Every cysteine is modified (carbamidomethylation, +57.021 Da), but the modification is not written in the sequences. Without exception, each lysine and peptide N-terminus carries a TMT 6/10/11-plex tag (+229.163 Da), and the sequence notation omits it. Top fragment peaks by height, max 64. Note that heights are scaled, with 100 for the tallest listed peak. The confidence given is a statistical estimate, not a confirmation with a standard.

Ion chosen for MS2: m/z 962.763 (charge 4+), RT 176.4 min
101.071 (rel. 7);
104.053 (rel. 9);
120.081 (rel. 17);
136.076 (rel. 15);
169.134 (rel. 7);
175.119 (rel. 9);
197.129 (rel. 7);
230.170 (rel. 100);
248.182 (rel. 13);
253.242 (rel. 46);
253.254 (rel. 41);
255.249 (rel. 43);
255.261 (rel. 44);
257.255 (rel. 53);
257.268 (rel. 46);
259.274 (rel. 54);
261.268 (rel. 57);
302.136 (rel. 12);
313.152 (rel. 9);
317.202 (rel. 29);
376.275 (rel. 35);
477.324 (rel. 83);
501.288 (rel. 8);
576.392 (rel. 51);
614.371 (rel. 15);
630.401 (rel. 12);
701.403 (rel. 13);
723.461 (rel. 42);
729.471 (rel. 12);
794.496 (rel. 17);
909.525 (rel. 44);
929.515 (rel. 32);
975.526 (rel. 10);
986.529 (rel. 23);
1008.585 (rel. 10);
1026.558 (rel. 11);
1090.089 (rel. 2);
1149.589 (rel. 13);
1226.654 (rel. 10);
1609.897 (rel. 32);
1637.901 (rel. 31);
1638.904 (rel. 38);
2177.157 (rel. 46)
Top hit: SPSLSLDGYMKPSGAVQINSMMSVDAFVTK, 99%
PTMs: only the fixed ones
Monoisotopic mass: 3847.0178 Da
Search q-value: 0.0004
Identified fragments: 101.07: Imm-Q; 104.05: Imm-M; 120.08: Imm-F; 136.08: Imm-Y; 230.17: whole tag; 302.14: internal SVD; 313.15: internal PSGA; 317.20: b1; 376.28: y1; 477.32: y2; 501.29: b3; 576.39: y3; 614.37: b4; 701.40: b5; 723.46: y4; 794.50: y5; 909.53: y6; 929.52: b7; 975.53: b15++; 986.53: b8; 1008.59: y7; 1149.59: b9; 1226.65: y9; 1609.90: a11; 1637.90: b11; 1638.90: b11 isotope; 2177.16: b17

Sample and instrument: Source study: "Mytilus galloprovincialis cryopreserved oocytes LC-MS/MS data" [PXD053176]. Source organism: Mytilus galloprovincialis. The sample was digested using trypsin. Measurements were performed with LTQ Orbitrap Elite as the instrument.